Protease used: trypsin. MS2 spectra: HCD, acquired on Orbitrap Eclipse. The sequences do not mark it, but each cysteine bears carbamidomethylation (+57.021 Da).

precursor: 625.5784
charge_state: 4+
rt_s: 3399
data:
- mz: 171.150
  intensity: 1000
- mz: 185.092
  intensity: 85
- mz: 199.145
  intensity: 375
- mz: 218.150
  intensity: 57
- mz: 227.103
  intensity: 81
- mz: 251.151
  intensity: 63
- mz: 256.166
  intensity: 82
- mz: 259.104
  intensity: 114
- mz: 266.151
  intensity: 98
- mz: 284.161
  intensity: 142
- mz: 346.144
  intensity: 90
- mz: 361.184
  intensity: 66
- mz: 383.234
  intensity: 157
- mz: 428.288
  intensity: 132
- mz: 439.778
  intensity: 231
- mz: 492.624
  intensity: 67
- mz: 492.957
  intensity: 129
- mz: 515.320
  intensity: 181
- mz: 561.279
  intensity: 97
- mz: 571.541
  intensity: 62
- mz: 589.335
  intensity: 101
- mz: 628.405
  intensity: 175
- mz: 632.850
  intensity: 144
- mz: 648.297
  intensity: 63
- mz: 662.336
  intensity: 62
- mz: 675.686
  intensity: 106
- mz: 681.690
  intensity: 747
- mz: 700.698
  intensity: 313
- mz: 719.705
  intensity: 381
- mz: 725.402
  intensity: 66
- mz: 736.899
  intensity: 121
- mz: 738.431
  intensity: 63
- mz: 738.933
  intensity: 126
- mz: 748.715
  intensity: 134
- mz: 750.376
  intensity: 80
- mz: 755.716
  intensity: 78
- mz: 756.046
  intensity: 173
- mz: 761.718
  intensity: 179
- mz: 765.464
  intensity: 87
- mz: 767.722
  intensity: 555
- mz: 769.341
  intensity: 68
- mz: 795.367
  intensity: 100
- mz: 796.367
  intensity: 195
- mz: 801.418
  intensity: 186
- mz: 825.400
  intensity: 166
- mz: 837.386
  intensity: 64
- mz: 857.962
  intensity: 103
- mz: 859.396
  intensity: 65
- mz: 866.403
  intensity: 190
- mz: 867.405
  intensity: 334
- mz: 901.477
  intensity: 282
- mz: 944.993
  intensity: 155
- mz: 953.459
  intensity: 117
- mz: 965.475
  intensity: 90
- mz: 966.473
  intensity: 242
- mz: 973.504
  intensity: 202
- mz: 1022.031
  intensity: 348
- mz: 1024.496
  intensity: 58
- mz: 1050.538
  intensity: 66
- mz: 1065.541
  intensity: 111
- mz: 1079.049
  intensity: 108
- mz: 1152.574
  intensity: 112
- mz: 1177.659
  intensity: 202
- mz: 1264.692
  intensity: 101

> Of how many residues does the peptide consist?
Length: 26 residues.

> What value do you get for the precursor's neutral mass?
M = (m/z − 1.00728) × 4 = 2498.284 Da.

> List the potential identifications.
VVGSGGPGSSLEAHSPSDLHISPLAK [confident, 99%]

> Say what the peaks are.
a2 (171.150); y20 3+ (681.690); y24 3+ (767.722); y22 3+ (719.705); b2 (199.145); y20 2+ (1022.031); y21 3+ (700.698); y17 2+ (901.477); y8 2+ (439.778); y19 2+ (973.504); y11 (1177.659); y15 2+ (801.418); y5 (515.320); y6 (628.405); y7 2+ (383.234); y18 2+ (944.993); y12 2+ (632.850); y23 3+ (748.715); y4 (428.288); y14 2+ (736.899); internal GSGG (259.104); y22 2+ (1079.049); y16 2+ (857.962); y11 2+ (589.335); y12 (1264.692); y7 (765.464); internal SP (185.092); b3 (256.166); y21 2+ (1050.538); internal LH (251.151); b21 3+ (662.336); y2 (218.150)

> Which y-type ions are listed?
y2, y4, y5, y6, y7, y8, y11, y12, y14, y15, y16, y17, y18, y19, y20, y21, y22, y23 and y24.

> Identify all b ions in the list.
b2, b3 and b21.